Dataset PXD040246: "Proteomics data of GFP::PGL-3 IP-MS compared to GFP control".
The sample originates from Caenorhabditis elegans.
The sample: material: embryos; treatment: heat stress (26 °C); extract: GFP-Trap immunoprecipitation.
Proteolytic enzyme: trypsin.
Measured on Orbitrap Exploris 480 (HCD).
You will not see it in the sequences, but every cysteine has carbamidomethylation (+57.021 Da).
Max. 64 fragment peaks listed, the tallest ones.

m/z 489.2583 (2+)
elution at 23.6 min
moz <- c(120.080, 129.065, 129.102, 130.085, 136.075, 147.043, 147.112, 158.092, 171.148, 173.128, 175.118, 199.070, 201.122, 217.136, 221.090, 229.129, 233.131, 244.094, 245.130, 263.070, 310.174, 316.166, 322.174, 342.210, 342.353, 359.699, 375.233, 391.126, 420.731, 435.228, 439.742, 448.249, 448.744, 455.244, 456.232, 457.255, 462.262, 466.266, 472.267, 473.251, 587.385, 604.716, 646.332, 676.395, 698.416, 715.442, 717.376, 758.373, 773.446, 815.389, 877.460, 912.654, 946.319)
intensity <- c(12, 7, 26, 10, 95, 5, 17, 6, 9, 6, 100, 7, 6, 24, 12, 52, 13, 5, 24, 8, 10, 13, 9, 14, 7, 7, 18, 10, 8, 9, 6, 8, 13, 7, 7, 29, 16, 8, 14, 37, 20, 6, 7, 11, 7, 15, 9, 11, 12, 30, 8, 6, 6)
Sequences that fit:
1. M(+15.99)DQVLLSR 95%
PTMs: oxidation on M1; Chemical formula: C40H72N12O14S; Calculated monoisotopic mass: 976.5012 Da; Mass error: +0.9 ppm; Bond coverage: 4 of 7; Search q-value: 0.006; Measured neutral mass: 976.502 Da; Residues the ladder does not order: M1-D2, V4-L5, L6-S7
Fragment ions:
m/z 158.09: y1-NH3
m/z 175.12: y1
m/z 199.07: b2-CH4SO
m/z 263.07: b2
m/z 375.23: y3
m/z 391.13: b3
m/z 457.26: prec-CH4SO(2+)
m/z 587.39: y5
m/z 698.42: y6-NH3
m/z 715.44: y6